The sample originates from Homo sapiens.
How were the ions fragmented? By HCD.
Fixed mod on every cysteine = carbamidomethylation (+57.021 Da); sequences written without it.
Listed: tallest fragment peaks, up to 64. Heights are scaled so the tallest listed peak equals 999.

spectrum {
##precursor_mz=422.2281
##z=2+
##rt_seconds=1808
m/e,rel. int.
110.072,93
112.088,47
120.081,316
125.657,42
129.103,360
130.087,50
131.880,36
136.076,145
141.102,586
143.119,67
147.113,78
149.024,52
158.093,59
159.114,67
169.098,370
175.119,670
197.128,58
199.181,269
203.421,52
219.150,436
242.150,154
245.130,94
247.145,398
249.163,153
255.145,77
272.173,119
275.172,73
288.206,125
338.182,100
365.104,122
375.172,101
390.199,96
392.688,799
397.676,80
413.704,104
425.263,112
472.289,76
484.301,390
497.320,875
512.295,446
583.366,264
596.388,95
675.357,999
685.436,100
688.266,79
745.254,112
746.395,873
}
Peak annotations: 175.119 -> y1 +R, 288.206 -> y2 +L, 425.263 -> y3 +H, 512.295 -> y4 +S, 675.357 -> y5 +Y, 338.182 -> y5^2, 746.395 -> y6 +A, 169.098 -> b2 +PA, 158.093 -> y1-NH3, 141.102 -> a2, 110.072 -> Imm-H, 112.088 -> Imm-R-NH3, 136.076 -> Imm-Y
Matches:
1) PAYSHLR, secure, 99%
Calculated mass: 842.4399 Da | Error: +2.1 ppm | Backbone bonds with an ion: 6 of 6